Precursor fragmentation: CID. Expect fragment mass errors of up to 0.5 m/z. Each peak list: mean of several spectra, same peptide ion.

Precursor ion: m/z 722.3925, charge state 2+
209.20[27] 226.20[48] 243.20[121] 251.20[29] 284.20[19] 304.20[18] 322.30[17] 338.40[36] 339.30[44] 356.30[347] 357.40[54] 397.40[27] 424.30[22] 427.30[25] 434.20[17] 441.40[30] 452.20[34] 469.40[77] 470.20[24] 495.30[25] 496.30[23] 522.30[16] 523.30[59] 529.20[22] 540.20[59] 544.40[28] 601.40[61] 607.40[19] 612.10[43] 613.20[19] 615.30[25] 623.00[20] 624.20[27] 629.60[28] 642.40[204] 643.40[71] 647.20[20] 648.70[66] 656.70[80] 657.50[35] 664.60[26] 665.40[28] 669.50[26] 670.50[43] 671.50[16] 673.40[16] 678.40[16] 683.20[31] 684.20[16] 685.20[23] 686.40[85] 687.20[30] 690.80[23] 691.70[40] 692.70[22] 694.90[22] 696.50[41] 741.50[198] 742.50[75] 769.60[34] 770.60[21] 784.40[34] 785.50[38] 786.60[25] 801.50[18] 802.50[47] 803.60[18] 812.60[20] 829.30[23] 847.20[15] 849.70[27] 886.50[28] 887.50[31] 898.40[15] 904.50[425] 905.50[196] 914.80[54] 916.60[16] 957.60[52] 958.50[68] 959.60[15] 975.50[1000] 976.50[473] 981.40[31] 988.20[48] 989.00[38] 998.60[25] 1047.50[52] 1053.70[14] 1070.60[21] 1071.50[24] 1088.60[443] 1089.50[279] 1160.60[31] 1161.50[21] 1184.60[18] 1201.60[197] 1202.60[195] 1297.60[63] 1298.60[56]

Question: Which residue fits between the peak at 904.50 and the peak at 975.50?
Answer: The distance between the peaks is 71.00, which fits the residue mass of alanine (A), 71.04.

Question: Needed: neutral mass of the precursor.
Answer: 1442.770 Da, the result of (m/z minus 1.00728) times 2.

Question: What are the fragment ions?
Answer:
284.20	y2
397.40	y3
642.40	y5
741.50	y6
904.50	y7
975.50	y8
1088.60	y9
1201.60	y10
243.20	b2
356.30	b3
469.40	b4
540.20	b5
802.50	b7
1047.50	b9
1160.60	b10
1297.60	b11
887.50	y7-NH3
958.50	y8-NH3
226.20	b2-NH3
339.30	b3-NH3
452.20	b4-NH3
523.30	b5-NH3
686.40	b6-NH3
784.40	b7-H2O
785.50	b7-NH3
441.40	a4
357.40	b3 isotope
470.20	b4 isotope
643.40	y5 isotope
742.50	y6 isotope
786.60	b7-NH3 isotope
803.60	b7 isotope
905.50	y7 isotope
959.60	y8-NH3 isotope
976.50	y8 isotope
1089.50	y9 isotope
1161.50	b10 isotope
1298.60	b11 isotope

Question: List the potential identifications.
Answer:
1) NQLIAYVNMLHK 0.99

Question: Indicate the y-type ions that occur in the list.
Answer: y2, y3, y5, y6, y7, y8, y9 and y10.

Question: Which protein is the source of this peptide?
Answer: Ribosomal RNA small subunit methyltransferase G (rsmG, P0A6U5), residues 22 to 33.

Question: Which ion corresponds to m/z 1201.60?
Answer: The peak at m/z 1201.60 is assigned to y10, which represents the last 10 residues (LIAYVNMLHK), charge 1+.

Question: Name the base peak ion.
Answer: m/z 975.50 corresponds to y8, i.e. the last 8 residues (AYVNMLHK), charge 1+.